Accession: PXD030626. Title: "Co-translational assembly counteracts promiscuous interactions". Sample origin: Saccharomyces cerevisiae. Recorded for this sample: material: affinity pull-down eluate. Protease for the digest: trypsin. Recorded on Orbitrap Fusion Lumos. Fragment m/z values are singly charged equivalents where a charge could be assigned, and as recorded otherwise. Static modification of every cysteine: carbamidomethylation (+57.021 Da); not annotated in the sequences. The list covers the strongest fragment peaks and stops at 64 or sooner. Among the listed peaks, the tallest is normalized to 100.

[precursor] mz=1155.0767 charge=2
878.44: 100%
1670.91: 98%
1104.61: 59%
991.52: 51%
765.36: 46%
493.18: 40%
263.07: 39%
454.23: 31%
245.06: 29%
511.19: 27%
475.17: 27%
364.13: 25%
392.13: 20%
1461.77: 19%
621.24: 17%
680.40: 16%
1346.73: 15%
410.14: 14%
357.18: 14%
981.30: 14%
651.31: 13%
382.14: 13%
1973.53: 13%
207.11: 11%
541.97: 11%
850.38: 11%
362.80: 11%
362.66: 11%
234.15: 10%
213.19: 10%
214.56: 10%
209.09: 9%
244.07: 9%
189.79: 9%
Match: (fo)-M(ox)SFTQPINEILILNDNFQK (highly likely, 85%) / M(ox)S(fo)FTQPINEILILNDNFQK (less likely, 5%)
Modified residues: formylation on the N-terminus and oxidation on M1 | Elemental formula: C103H161N25O33S | Mass error: -0.9 ppm | Matched intensity: 75% | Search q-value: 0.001 | Neutral mass: 2308.139 Da | Order not shown by the fragments: M1-S2, P6-N8, E9-I10, D15-K19
Peak annotations, taking the likeliest candidate: {"651.31": "y(5)", "765.36": "y(6)", "878.44": "y(7)", "991.52": "y(8)", "1104.61": "y(9)", "1346.73": "y(11)", "1670.91": "y(14)", "263.07": "b(2)", "410.14": "b(3)", "511.19": "b(4)", "245.06": "b(2)-H2O", "392.13": "b(3)-H2O", "493.18": "b(4)-H2O", "621.24": "b(5)-H2O", "382.14": "a(3)", "357.18": "int. INE", "454.23": "int. PINE", "680.40": "int. PINEIL"}